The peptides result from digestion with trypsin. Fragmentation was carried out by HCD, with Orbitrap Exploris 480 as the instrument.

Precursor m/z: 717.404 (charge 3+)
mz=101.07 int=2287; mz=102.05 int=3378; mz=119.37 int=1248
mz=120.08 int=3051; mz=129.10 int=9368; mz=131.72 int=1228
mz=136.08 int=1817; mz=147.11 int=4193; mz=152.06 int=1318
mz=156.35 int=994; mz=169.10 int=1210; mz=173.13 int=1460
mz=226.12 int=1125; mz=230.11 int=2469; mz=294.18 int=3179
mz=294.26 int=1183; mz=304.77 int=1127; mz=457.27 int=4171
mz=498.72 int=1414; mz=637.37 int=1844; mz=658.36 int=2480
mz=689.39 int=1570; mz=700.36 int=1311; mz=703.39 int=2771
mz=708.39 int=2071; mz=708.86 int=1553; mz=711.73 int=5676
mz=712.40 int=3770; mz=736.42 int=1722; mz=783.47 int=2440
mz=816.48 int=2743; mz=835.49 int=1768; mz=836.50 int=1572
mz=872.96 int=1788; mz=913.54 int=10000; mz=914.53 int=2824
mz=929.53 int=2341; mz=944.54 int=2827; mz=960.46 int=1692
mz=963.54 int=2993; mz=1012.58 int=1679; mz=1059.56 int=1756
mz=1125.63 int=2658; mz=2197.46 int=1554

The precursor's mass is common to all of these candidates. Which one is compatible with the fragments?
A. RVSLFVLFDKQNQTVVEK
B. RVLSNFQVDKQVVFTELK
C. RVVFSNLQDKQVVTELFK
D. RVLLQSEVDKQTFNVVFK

C fits best.

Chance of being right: 99%
Explained peaks: 101.07 imm Q; 102.05 imm E; 120.08 b2-NH3 2+; 129.10 y1-H2O; 147.11 y1; 294.18 y2; 658.36 b11 2+; 703.39 b6; 711.73 prec-NH3 3+; 736.42 y6; 816.48 b7; 835.49 y7; 944.54 b8; 963.54 y8; 1059.56 b9